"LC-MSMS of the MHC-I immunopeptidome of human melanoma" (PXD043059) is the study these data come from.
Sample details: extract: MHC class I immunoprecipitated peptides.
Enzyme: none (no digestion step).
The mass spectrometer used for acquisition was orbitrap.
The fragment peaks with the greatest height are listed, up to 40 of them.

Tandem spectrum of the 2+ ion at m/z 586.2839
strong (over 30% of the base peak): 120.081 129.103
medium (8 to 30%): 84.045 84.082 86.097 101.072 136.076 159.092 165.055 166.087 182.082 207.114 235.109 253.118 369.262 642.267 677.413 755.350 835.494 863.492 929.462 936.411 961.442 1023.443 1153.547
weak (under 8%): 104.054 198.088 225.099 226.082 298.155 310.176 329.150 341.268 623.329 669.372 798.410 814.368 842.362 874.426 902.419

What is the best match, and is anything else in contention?
QNMERIFSF - 0.99

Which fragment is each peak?
- 84.045: immonium E-H2O
- 86.097: immonium L/I
- 101.072: a1
- 104.054: immonium M
- 120.081: immonium F
- 166.087: y1
- 225.099: b2-H2O
- 226.082: b2-NH3
- 235.109: y2-H2O
- 253.118: y2
- 642.267: b5-NH3
- 669.372: y5
- 755.350: b6-NH3
- 798.410: y6
- 902.419: b7-NH3
- 929.462: y7

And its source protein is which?
Exportin-5 (XPO5, Q9HAV4), residues 184 to 192.